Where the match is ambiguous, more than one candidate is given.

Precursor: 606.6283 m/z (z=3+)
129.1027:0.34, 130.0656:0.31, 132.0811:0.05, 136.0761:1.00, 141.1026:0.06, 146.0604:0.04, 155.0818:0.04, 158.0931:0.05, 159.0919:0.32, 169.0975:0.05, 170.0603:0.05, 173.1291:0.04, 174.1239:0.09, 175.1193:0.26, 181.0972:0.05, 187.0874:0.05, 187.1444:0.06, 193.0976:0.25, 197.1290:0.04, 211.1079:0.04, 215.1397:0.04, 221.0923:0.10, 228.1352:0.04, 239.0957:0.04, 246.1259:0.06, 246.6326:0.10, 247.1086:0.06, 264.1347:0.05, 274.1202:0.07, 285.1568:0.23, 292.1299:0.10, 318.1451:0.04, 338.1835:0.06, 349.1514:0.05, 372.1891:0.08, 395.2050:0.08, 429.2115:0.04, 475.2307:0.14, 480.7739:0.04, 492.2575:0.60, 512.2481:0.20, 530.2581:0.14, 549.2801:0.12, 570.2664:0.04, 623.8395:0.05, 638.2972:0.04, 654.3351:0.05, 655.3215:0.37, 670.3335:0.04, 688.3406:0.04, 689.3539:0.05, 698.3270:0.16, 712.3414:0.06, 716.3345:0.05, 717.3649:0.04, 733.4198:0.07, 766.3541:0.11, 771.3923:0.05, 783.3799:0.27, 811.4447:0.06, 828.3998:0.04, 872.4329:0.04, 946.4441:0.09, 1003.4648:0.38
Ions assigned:
a1: 129.1027
imm(Y): 136.0761
int PG: 155.0818
y1-NH3: 158.0931
imm(W): 159.0919
y1: 175.1193
int GY-CO: 193.0976
int GY: 221.0923
y4^2: 246.6326
int YQ-CO: 264.1347
b2: 285.1568
int YQ: 292.1299
int YPG: 318.1451
y2: 338.1835
int GYQ: 349.1514
b3: 372.1891
y3: 395.2050
b4: 429.2115
y4-NH3: 475.2307
y4: 492.2575
b5-H2O: 512.2481
b5: 530.2581
y5-NH3: 638.2972
y5: 655.3215
a6: 688.3406
b6-H2O: 698.3270
b6: 716.3345
y6-NH3: 766.3541
y6: 783.3799
b8: 872.4329
y7: 946.4441
y8: 1003.4648
Candidates, best first:
#1 [Carbamidomethyl]-VQSGTWVGYQYPGYR	leaning
Measured neutral mass: 1816.863 Da

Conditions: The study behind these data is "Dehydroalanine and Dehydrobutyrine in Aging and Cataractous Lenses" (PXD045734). The sample under study is from Homo sapiens. Digested with trypsin. Data were collected with HCD fragmentation on Q Exactive.